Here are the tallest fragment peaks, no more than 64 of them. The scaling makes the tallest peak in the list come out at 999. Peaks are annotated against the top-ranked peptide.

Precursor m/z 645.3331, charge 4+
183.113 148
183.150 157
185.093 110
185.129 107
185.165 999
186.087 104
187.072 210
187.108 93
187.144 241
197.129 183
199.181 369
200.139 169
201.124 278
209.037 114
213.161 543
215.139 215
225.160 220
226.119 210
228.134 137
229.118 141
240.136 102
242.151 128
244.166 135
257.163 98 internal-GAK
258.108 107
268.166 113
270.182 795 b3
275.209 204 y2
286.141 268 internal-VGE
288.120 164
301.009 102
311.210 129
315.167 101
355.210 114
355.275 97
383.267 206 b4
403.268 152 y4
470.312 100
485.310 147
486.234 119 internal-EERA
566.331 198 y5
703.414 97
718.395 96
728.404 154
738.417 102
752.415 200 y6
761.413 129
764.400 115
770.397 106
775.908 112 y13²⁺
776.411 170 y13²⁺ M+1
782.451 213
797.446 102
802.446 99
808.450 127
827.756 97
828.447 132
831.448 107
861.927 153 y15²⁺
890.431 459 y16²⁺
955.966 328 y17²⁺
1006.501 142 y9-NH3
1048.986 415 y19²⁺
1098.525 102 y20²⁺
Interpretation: AVVIVGEMGGDLEERAAEWYGAKK
ID confidence: 90%
Modified residues: none
Theoretical neutral mass: 2577.2897 Da
Precursor error: +5.3 ppm
Share of listed intensity explained: 34%
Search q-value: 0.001
Source protein: ATP citrate lyase, alpha subunit (aclA, A0A0K2G940)
Location: 225-248
Neutral mass: 2577.303 Da
Stretches of unproven order: A1-V3, G6-E7, G10-D11, L12-E18, G21-A22

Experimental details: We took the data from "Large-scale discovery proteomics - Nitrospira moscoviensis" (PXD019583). Source organism: Nitrospira moscoviensis. Sample conditions: strain: M-1; genome: NZ_CP011801.1; material: cells; medium: NOB mineral salts medium with nitrite; setting: membrane bioreactor, steady state; extract: membrane protein fraction (DDM solubilised). The enzyme used for digestion was trypsin. MS used: Q Exactive.